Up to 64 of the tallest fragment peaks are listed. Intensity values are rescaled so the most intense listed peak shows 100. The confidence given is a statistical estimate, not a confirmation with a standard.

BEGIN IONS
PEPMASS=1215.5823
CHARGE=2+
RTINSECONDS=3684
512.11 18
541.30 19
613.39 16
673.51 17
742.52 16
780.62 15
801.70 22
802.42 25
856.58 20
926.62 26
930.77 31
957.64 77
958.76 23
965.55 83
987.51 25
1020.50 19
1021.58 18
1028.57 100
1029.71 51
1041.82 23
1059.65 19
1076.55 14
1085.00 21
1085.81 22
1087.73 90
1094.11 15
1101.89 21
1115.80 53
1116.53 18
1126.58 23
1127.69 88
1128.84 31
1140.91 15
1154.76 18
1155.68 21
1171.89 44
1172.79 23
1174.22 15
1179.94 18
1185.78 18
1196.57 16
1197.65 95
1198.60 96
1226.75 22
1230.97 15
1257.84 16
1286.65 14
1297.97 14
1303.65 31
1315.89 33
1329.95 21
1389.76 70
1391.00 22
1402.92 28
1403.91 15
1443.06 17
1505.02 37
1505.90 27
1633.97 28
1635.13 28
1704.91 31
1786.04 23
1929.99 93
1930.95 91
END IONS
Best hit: MLQQPQAEDYVVATNETHTVR
Assignment confidence: 99%
Calculated monoisotopic mass: 2429.1645 Da | Observed mass: 2429.150 Da | Stretches of unproven order: M1-Q4, P5-Q6, T17-R21
Peak labels: 613.39 -> y5, 742.52 -> y6, 780.62 -> b7-NH3, 856.58 -> y7, 926.62 -> b8, 957.64 -> y8, 958.76 -> y8 isotope, 965.55 -> y17++, 1028.57 -> y9, 1029.71 -> y9 isotope, 1127.69 -> y10, 1128.84 -> y10 isotope, 1226.75 -> y11, 1286.65 -> b11-NH3, 1303.65 -> b11, 1389.76 -> y12, 1402.92 -> b12, 1403.91 -> b12 isotope, 1505.02 -> y13, 1505.90 -> y13 isotope, 1633.97 -> y14, 1635.13 -> y14 isotope, 1704.91 -> y15, 1929.99 -> y17, 1930.95 -> y17 isotope

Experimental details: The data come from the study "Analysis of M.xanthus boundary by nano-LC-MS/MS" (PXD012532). The sample comes from Myxococcus xanthus DK 1622. Digestion enzyme: trypsin. How were the spectra acquired? On LTQ Orbitrap Velos, using CID. Fragment m/z values are accurate only to about 0.5.